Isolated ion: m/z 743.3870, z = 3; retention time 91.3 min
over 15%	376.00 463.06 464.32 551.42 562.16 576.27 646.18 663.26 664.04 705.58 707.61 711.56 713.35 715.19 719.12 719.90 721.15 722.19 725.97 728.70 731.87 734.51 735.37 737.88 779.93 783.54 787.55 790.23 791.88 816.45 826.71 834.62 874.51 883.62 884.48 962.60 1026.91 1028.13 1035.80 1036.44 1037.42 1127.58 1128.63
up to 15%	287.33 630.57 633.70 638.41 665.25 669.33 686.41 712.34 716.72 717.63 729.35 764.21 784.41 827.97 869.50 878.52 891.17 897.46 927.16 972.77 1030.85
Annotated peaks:
* 376.00 = y1
* 463.06 = y2
* 576.27 = y3
* 663.26 = y4
* 1127.58 = y8
* 686.41 = y10^2+
* 551.42 = b8^2+
* 719.12 = b11^2+
* 783.54 = b12^2+
* 826.71 = b13^2+
* 883.62 = b14^2+
* 927.16 = b15^2+
* 874.51 = b14-18^2+
* 1128.63 = y8 M+1
Possible identities:
- [+229.1629]-GLGRDEEDTSFESLSK[+229.1629] (very high)
PTMs: a TMT 6/10/11-plex tag on the N-terminus and a TMT 6/10/11-plex tag on K16
Elemental formula: C89[13C]8H156N22[15N]2O35
Monoisotopic mass: 2227.1374 Da
Matched intensity: 31%
Backbone bonds with an ion: 7 of 15
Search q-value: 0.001
Source protein: TRAF family member-associated NF-kappa-B activator (Tank, P70347)
Protein positions: 249-264
Measured neutral mass: 2227.139 Da
Order not shown by the fragments: G1-E6, E7-D8, T9-F11

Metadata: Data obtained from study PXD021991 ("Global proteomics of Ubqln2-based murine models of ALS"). The study's record names Homo sapiens and Mus musculus. Sample conditions: material: hippocampus; tmt channels: Ubqln2 knockout and wild type littermates mixed; method: TMT10-plex SPS-MS3, Orbitrap Fusion; fraction: 11. Digestion protease: trypsin. The fragments were produced by CID. Fragment tolerance: 0.5 m/z.